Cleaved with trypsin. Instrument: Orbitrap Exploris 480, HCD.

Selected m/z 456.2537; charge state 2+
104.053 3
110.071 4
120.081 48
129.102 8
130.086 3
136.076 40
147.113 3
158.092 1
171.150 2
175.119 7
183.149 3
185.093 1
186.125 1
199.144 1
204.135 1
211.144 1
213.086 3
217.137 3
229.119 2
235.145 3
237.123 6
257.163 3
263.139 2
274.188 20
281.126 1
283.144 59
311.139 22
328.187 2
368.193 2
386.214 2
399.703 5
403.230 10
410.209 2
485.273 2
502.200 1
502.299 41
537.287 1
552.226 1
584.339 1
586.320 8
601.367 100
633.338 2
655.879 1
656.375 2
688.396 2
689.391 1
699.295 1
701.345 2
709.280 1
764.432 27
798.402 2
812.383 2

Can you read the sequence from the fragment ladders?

Given a precursor m/z of 456.2537 and a charge of 2+, the neutral mass equals 910.493 Da.

y ladder, starting at 19.018 for water plus a proton, read from the C-terminus:
y1 175.119: +156.101 = R
y2 274.188: +99.069 = V
y3 403.230: +129.042 = E
y4 502.299: +99.069 = V
y5 601.367: +99.068 = V
y6 764.432: +163.065 = Y
MH+ minus the last y ion: 147.07 = F

b ladder as read from the N-terminus, with a proton (1.007) as the base:
b2 311.139: +310.132 = maybe F + Y; order not shown
b3 410.209: +99.070 = V

The matched peptide is FYVVEVR, calculated mass 910.491 Da.

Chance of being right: 0.99
Ion assignments: immonium F at 120.08, immonium Y at 136.08, y1-NH3 at 158.09, internal VV-CO at 171.15, y1 at 175.12, internal VV at 199.14, internal VE at 229.12, internal YV-CO at 235.15, y2-NH3 at 257.16, internal YV at 263.14, y2 at 274.19, a2 at 283.14, b2 at 311.14, internal VVE at 328.19, y3 at 403.23, b3 at 410.21, y4-NH3 at 485.27, y4 at 502.30, y5-NH3 at 584.34, y5 at 601.37, y6 at 764.43